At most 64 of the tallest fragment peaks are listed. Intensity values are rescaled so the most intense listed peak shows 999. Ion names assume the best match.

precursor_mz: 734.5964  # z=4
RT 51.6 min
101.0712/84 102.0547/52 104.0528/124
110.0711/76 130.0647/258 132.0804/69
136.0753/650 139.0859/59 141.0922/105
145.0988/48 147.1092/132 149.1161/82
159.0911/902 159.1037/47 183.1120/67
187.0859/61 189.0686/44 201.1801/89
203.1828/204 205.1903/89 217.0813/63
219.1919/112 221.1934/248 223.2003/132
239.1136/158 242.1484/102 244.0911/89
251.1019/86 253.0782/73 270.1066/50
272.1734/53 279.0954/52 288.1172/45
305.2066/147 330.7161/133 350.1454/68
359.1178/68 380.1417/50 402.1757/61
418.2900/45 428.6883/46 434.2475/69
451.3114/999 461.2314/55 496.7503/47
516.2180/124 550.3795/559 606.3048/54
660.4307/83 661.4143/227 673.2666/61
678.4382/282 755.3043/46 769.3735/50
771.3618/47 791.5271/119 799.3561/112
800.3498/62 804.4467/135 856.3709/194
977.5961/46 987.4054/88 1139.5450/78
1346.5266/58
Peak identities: 451.3114 is y1, 159.0911 is immonium W, 136.0753 is immonium Y, 550.3795 is y2, 678.4382 is y3, 661.4143 is y3-NH3, 856.3709 is b8, 239.1136 is b2, 104.0528 is immonium M, 516.2180 is b5, 791.5271 is y4, 799.3561 is b7, 242.1484 is LQ internal, 244.0911 is NE internal, 987.4054 is b9, 251.1019 is DY-CO internal, 101.0712 is immonium Q, 660.4307 is y3-H2O, 110.0711 is immonium H, 359.1178 is NED internal, 350.1454 is YW internal, 217.0813 is TD internal, 402.1757 is b3, 673.2666 is b12^2+, 279.0954 is DY internal, 102.0547 is immonium E, 270.1066 is ATD-H2O internal, 380.1417 is TDY internal, 977.5961 is y5, 428.6883 is b8^2+, 288.1172 is ATD internal, 189.0686 is GM internal
Best candidate: THYGGPWGMNEDYATDYWLQVK[iTRAQ8plex] [0.99]
Modified residues: an iTRAQ 8-plex tag on K22
Monoisotopic mass: 2934.3590 Da
Mass error: -0.8 ppm
Bond coverage: 12 of 21
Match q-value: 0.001
Protein: lysozyme (C7M84_005192, Q20AT0)
Protein positions: 106-127
Stretches of unproven order: T1-H2, P6-W7, N10-D12, Y13-Y17

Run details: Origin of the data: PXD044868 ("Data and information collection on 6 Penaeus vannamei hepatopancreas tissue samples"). The sample under study is from Penaeus vannamei. Sample conditions: material: hepatopancreas; treatment: white spot syndrome virus infection; time: 12 h post infection. Proteins were cut into peptides with trypsin. Instrument for these spectra: Q Exactive HF.